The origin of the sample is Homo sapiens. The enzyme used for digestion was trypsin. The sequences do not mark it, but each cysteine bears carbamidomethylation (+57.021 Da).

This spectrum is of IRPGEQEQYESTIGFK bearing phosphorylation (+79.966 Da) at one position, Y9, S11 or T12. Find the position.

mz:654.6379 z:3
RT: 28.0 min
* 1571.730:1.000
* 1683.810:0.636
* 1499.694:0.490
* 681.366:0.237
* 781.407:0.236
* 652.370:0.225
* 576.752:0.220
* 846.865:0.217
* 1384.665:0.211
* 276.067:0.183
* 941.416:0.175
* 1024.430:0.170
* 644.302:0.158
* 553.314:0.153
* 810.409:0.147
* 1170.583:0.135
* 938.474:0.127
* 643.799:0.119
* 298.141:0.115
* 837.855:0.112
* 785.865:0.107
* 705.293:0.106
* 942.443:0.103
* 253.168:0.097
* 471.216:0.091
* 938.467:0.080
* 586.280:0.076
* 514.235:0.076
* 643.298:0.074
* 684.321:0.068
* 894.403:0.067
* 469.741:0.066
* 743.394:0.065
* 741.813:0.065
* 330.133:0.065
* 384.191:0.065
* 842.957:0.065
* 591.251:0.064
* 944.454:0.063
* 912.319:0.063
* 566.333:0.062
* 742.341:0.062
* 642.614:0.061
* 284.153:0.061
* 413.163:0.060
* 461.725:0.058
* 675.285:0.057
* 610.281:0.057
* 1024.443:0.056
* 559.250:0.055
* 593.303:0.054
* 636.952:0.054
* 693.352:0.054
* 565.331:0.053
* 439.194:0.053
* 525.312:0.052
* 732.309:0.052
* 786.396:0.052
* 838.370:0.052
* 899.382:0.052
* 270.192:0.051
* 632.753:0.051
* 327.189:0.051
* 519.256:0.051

Looking at b_9++ at 591.251, y_6+ at 652.370 and y_7+ at 781.407, the match is with Y9, not with S11. When tested against b_9++ at 591.251, y_6+ at 652.370 and y_7+ at 781.407, the placement at Y9 holds and the placement at T12 does not. Y9 is the site: IRPGEQEQY[Phospho]ESTIGFK.

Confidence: 0.99
Marked peaks: 253.168 [b_2-NH3+] | 270.192 [b_2+] | 469.741 [b_8++] | 525.312 [a_5+] | 553.314 [b_5+] | 565.331 [y_5+] | 576.752 [y_9++] | 591.251 [b_9++] | 632.753 [y_10-NH3++] | 652.370 [y_6+] | 681.366 [b_6+] | 705.293 [y_11++] | 781.407 [y_7+] | 810.409 [b_7+] | 837.855 [y_14-H2O++] | 846.865 [y_14++] | 899.382 [b_15-H2O++] | 938.467 [b_8+] | 1024.443 [y_8+]